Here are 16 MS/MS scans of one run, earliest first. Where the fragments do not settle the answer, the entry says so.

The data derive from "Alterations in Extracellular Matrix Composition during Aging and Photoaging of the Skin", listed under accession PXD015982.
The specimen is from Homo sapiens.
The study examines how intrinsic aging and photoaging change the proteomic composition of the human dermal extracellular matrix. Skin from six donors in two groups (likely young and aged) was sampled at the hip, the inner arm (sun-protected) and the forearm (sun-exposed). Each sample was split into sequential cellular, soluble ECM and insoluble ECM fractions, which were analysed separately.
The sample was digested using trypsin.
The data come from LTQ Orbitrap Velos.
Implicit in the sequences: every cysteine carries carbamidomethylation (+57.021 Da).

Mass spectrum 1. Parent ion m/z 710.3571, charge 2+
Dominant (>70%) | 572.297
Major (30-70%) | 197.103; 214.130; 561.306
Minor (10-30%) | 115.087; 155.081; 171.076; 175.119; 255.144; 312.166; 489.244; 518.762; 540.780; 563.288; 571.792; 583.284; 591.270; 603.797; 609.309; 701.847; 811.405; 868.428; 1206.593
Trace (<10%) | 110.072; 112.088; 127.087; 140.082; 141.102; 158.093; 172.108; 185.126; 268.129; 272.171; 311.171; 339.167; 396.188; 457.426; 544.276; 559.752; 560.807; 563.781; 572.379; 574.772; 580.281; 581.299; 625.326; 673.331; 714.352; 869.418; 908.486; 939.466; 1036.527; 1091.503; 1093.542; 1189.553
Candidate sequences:
#1 [+42.0106]-QPASAKWYDRR (very likely, 95%)
Error: -4.1 ppm; Protein match: Prostaglandin E synthase 3 (PTGES3, Q15185); Species: Homo sapiens
Identified fragments: y7-NH3++ (489.24); b7+ (811.41); precursor-NH3++ (701.85); b1+ (171.08); y4+ (609.31); y1+ (175.12); b2+ (268.13); b6+ (625.33); b3+ (339.17); a3+ (311.17); y1-NH3+ (158.09); immonium R-NH3 (112.09)

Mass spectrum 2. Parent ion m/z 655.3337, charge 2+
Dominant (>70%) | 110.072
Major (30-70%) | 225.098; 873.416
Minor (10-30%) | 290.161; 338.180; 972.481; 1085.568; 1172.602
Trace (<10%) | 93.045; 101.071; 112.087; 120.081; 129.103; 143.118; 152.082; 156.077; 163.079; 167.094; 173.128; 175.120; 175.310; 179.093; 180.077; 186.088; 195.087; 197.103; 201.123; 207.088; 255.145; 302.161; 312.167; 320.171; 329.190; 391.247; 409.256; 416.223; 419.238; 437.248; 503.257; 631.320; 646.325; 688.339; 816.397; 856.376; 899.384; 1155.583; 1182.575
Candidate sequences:
#1 HSLVGQGQSSGPR (near certain, 99%)
Error: -0.5 ppm; Protein match: Filaggrin (FLG, P20930); Species: Homo sapiens
Identified fragments: immonium H (110.07); b2+ (225.10); y9+ (873.42); y10+ (972.48); y12+ (1172.60); y11+ (1085.57); b3+ (338.18); a2+ (197.10); b3-H2O+ (320.17); y7+ (688.34); precursor-H2O++ (646.33); b2-H2O+ (207.09); y2-NH3+ (255.15); y8+ (816.40); y3-NH3+ (312.17); y9-NH3+ (856.38); SL internal (201.12); SL-CO internal (173.13); GQ internal (186.09); b4+ (437.25); y1+ (175.12); immonium Q (101.07); y6+ (631.32); y4+ (416.22); a4+ (409.26); y5+ (503.26); y12-NH3+ (1155.58); y3+ (329.19); b4-H2O+ (419.24); immonium R-NH3 (112.09)

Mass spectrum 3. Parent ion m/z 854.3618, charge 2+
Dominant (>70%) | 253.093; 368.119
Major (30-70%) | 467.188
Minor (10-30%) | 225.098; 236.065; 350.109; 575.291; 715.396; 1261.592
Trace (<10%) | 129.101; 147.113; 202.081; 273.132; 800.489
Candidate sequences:
#1 DHDVYTGNCAHYQK (very likely, 90%)
Error: -1.0 ppm; Protein match: Angiopoietin-related protein 2 (ANGPTL2, Q9UKU9); Species: Homo sapiens
Identified fragments: b3+ (368.12); b2+ (253.09); b4+ (467.19); b3-H2O+ (350.11); a2+ (225.10); y4+ (575.29); y1+ (147.11); y1-H2O+ (129.10)

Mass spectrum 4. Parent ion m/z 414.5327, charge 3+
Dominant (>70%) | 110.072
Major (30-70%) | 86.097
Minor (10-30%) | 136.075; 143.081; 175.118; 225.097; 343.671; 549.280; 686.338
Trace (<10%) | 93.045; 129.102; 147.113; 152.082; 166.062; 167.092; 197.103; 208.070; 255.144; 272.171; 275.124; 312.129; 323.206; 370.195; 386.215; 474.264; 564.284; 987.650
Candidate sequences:
#1 SHSMIHYNPR (near certain, 99%)
Error: -0.7 ppm; Protein match: Olfactomedin-like protein 1 (OLFML1, Q6UWY5); Species: Homo sapiens
Identified fragments: immonium H (110.07); immonium L/I (86.10); immonium Y (136.08); y4+ (549.28); b2+ (225.10); y1+ (175.12); y5++ (343.67); y5+ (686.34); y2-NH3+ (255.14); y2+ (272.17); y3+ (386.22); b3+ (312.13); a2+ (197.10)

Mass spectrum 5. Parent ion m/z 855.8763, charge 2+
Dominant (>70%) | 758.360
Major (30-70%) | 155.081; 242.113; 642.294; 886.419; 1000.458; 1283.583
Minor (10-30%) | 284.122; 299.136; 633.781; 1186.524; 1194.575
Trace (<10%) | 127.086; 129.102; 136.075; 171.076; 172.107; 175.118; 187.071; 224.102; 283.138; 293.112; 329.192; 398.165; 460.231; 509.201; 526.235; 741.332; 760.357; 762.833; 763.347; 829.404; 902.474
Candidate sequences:
#1 GEPGSPGENGAPGQM[+15.9949]GPR (very likely, 95%)
Error: -2.7 ppm; Protein match: Collagen alpha-1(I) chain (COL1A1, P02452); Species: Homo sapiens
Identified fragments: y7+ (758.36); y13+ (1283.58); y9+ (886.42); PGS internal (242.11); PG internal (155.08); y13++ (642.29); y10+ (1000.46); y12+ (1186.52); y13-NH3++ (633.78); b3+ (284.12); GSPG internal (299.14); y8+ (829.40); y3+ (329.19); y1+ (175.12); y16++ (762.83); y7-NH3+ (741.33); PGEN internal (398.17); b2+ (187.07); PGS-H2O internal (224.10); PGQ internal (283.14); PG-CO internal (127.09)

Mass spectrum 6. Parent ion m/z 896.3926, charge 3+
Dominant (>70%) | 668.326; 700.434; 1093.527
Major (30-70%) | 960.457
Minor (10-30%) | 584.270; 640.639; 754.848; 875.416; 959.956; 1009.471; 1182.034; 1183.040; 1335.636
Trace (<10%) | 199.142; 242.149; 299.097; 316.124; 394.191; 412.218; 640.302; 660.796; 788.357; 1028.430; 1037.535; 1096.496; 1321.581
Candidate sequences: unidentified

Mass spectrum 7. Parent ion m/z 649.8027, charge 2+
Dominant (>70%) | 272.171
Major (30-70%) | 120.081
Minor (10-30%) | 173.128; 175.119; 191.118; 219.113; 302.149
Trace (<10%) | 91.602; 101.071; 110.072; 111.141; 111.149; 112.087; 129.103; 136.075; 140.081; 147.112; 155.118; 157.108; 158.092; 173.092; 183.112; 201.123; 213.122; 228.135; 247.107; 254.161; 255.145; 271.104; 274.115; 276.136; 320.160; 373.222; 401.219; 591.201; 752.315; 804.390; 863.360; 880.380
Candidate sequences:
#1 FATVQYSDDPR (near certain, 99%)
Error: -2.3 ppm; Protein match: Collagen alpha-1(VII) chain (COL7A1, Q02388); Species: Homo sapiens
Identified fragments: y2+ (272.17); immonium F (120.08); y1+ (175.12); b2+ (219.11); a2+ (191.12); b3-H2O+ (302.15); TV-CO internal (173.13); b3+ (320.16); y2-NH3+ (255.15); immonium Q (101.07); y6+ (752.32); AT internal (173.09); y7+ (880.38); y1-NH3+ (158.09); VQ internal (228.14); y7-NH3+ (863.36); immonium R-NH3 (112.09); y2-H2O+ (254.16); b4-H2O+ (401.22); TV-H2O internal (183.11); immonium Y (136.08); TV internal (201.12); y1-H2O+ (157.11)

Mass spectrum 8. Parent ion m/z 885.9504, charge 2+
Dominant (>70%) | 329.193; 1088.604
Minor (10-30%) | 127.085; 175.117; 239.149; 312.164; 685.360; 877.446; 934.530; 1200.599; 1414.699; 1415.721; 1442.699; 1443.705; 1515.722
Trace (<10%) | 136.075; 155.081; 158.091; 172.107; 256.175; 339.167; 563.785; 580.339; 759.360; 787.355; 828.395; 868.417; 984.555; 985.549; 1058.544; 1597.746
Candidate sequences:
#1 VRGEESEVTVGGLEPGR (very likely, 90%)
Error: -2.6 ppm; Protein match: Tenascin-X (TNXB, P22105); Species: Homo sapiens
Identified fragments: y3+ (329.19); y3-NH3+ (312.16); b14+ iso1 (1443.71); y1+ (175.12); b14+ (1442.70); b2-NH3+ (239.15); b12+ (1200.60); y15+ (1515.72); y7+ (685.36); PG-CO internal (127.09); precursor-NH3++ (877.45); b7+ (787.36); a7+ (759.36); y10+ (984.56); b8-H2O+ (868.42); b2+ (256.18); PG internal (155.08); y1-NH3+ (158.09)

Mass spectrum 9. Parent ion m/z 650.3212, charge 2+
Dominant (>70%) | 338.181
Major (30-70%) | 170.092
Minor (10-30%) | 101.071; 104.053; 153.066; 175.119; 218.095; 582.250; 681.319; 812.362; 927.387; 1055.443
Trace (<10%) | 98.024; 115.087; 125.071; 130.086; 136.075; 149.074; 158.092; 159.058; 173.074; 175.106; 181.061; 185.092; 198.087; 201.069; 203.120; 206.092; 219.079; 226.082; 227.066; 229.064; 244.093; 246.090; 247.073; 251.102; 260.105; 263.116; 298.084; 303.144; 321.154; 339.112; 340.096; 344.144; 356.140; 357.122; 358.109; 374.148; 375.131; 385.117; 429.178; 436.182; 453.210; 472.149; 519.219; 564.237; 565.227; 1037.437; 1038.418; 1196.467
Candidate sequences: not identified
Seems to contain ions of: NMQDMVEDYR (2+, m/z 650.77): y1+ (175.12); b2+ (246.09); y2+ (338.18); b3+ (374.15); y3+ (453.21); y4+ (582.25); y5+ (681.32); y6+ (812.36); y7+ (927.39); y8+ (1055.44)

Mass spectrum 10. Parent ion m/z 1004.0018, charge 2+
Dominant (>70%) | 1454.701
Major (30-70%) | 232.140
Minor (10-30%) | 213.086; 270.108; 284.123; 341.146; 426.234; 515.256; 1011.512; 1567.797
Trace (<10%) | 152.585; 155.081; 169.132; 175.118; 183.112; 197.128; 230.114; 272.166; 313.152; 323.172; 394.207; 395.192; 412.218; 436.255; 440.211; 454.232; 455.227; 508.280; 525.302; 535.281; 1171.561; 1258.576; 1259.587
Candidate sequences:
#1 VGPDALPVSCPALNTPADGR (very likely, 90%)
Error: -0.0 ppm; Protein match: Fibulin-7 (FBLN7, Q53RD9); Species: Homo sapiens
Identified fragments: y14+ (1454.70); y2+ (232.14); GPD internal (270.11); PDA internal (284.12); y10+ (1011.51); PD internal (213.09); y5+ (515.26); GPDA internal (341.15); LNTP internal (426.23); y15+ (1567.80); y12+ iso1 (1259.59); y12+ (1258.58); a5+ (412.22); y11+ (1171.56); NTP internal (313.15); b5+ (440.21); y1+ (175.12); b6-H2O+ (535.28); GP internal (155.08); PV-CO internal (169.13); PV internal (197.13)

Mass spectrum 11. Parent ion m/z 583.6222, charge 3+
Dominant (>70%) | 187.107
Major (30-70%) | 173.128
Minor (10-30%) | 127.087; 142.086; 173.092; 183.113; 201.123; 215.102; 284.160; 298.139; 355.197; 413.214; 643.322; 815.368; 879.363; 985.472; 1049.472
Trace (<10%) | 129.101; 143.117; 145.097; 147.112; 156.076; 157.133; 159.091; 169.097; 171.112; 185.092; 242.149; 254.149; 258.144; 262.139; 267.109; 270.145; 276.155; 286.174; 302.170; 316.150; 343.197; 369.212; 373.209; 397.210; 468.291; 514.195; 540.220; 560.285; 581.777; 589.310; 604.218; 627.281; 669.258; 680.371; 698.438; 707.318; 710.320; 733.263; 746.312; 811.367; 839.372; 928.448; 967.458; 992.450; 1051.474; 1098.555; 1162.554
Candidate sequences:
#1 DVTVTAIGIGDM[+15.9949]FHEK (near certain, 99%)
Error: -0.2 ppm; Protein match: Collagen alpha-2(VI) chain (COL6A2, P12110); Species: Homo sapiens
Identified fragments: a2+ (187.11); y9-CH4SO+ (985.47); y7+ (879.36); b2+ (215.10); y7-CH4SO+ (815.37); b3-H2O+ (298.14); y9+ (1049.47); y3+ (413.21); TVT-H2O internal (284.16); y5-CH4SO+ (643.32); TVT internal (302.17); y4+ (560.29); y2-H2O+ (258.14); b3+ (316.15); TAIG internal (343.20); y1-H2O+ (129.10); y5+ (707.32); y10-CH4SO+ (1098.56); y8-CH4SO+ (928.45); y10+ (1162.55); TVTA internal (373.21); b4-H2O+ (397.21); AIG internal (242.15); y1+ (147.11); y2+ (276.16); TAI internal (286.17); y10++ (581.78); y8+ (992.45)

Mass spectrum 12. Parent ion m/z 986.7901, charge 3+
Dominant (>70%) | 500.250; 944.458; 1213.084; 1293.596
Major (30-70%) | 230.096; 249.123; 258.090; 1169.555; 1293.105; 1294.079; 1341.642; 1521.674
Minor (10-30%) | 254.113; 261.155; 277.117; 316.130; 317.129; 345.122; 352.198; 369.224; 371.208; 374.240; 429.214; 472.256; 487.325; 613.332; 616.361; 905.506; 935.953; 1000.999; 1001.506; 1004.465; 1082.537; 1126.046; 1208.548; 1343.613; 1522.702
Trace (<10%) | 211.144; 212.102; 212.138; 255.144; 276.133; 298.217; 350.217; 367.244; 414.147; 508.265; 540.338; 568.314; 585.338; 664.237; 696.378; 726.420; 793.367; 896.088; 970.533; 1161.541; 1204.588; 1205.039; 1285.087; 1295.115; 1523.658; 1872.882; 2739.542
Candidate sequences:
#1 FEPCSSSYLPLRPSEGFPNYCTPPR (near certain, 99%)
Error: +0.3 ppm; Protein match: Keratinocyte proline-rich protein (KPRP, Q5T749); Species: Homo sapiens
Identified fragments: y22++ iso1 (1293.60); y21++ (1213.08); y16++ (944.46); PC internal (258.09); y22++ (1293.11); y23++ (1341.64); a2+ (249.12); y13+ (1521.67); PC-CO internal (230.10); y20++ (1169.56); y17++ iso1 (1001.51); y18++ (1082.54); y8+ (1004.47); y3-NH3+ (352.20); y19++ (1126.05); y10+ (1208.55); PCS internal (345.12); y3+ (369.22); y17++ (1001.00); b2+ (277.12); y16-NH3++ (935.95); y21-NH3++ (1204.59); PLR internal (367.24); y6+ (793.37); y2-NH3+ (255.14); LP internal (211.14); PN internal (212.10)

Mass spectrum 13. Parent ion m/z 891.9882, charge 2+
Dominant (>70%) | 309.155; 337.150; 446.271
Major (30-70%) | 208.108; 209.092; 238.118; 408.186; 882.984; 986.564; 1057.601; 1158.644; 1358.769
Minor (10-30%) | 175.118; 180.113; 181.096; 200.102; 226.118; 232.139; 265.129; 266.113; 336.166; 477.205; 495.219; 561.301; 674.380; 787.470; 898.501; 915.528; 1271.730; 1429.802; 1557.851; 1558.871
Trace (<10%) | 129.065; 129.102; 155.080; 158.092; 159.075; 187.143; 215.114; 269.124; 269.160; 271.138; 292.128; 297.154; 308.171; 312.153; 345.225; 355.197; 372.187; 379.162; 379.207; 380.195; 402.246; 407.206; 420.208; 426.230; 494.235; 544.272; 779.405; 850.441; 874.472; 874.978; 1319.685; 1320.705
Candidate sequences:
#1 QPGAASLTAAQLLDTLGR (near certain, 99%)
Error: -1.0 ppm; Protein match: Protein FAM83H (FAM83H, Q6ZRV2); Species: Homo sapiens
Identified fragments: b4-NH3+ (337.15); y4+ (446.27); b2-H2O+ (208.11); precursor-H2O++ (882.98); y11+ (1158.64); b2-NH3+ (209.09); b5-NH3+ (408.19); y10+ (1057.60); y13+ (1358.77); y9+ (986.56); y12+ (1271.73); y14+ (1429.80); y5+ (561.30); y16+ (1557.85); y8+ (915.53); y1+ (175.12); b6-NH3+ (495.22); y7+ (787.47); b4-H2O+ (336.17); b2+ (226.12); y6+ (674.38); AQ internal (200.10); b3-NH3+ (266.11); y2+ (232.14); y8-NH3+ (898.50); b3-H2O+ (265.13); PG internal (155.08); b10-H2O+ (850.44); y2-NH3+ (215.11); b6-H2O+ (494.24); y3+ (345.23); AS internal (159.08); b14-H2O+ (1319.69); GA internal (129.07); b5-H2O+ (407.21); PGAA internal (297.15); TAAQ internal (372.19); b9-H2O+ (779.41); y5-NH3+ (544.27); y1-NH3+ (158.09); AAQ internal (271.14)

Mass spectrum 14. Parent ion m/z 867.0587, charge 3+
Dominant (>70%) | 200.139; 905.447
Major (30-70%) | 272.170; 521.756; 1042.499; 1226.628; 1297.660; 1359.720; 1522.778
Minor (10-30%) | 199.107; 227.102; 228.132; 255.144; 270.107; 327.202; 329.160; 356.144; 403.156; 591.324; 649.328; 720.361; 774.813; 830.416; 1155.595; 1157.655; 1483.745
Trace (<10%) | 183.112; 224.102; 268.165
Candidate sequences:
#1 DGPEETDWWWAALHGQEGYVPR (very likely, 90%)
Error: -0.8 ppm; Protein match: RelA-associated inhibitor (PPP1R13L, Q8WUF5); Species: Homo sapiens
Identified fragments: y8+ (905.45); y9+ (1042.50); y12+ (1297.66); y11+ (1226.63); y9++ (521.76); y2+ (272.17); PE internal (227.10); y13+ (1483.75); PEE internal (356.14); y5+ (591.32); y7-H2O+ (830.42); y10+ (1155.60); y6+ (720.36); PE-CO internal (199.11); y12++ (649.33); b3+ (270.11); y2-NH3+ (255.14); WAA internal (329.16)

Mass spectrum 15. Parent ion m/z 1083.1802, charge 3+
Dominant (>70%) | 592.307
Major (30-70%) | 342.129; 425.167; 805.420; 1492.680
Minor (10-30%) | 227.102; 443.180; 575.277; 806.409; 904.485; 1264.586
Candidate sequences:
#1 KGEFSGDDSLLDLDPEDTVFYVGGVPSNFK (toss-up, 60%)
#2 other (toss-up, 40%)
Identified fragments: y5+ (592.31); b14+ (1492.68); y8+ (805.42); DPE internal (342.13); PE internal (227.10); b12+ (1264.59); y9+ (904.49); b11++ (575.28); PEDT internal (443.18)

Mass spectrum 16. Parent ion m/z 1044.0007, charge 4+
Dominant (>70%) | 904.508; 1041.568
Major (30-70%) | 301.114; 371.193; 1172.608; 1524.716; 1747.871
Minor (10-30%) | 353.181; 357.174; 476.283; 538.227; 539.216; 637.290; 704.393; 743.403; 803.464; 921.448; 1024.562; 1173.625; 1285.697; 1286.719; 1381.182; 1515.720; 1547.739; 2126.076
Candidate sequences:
#1 NADVNELQEIASEPDSTHVYNVAEFDLMHTVVESLTR (very likely, 90%)
Error: +2.2 ppm; Protein match: Collagen alpha-1(XIV) chain (COL14A1, Q05707); Species: Homo sapiens
Identified fragments: y8+ (904.51); y9+ (1041.57); b3+ (301.11); y10+ (1172.61); ELQ internal (371.19); y15+ (1747.87); y11+ (1285.70); y4+ (476.28); y7+ (803.46); ELQ-H2O internal (353.18); PDSTHV internal (637.29); y6+ (704.39); y27-NH3++ (1515.72); PDSTH internal (538.23); NEL internal (357.17)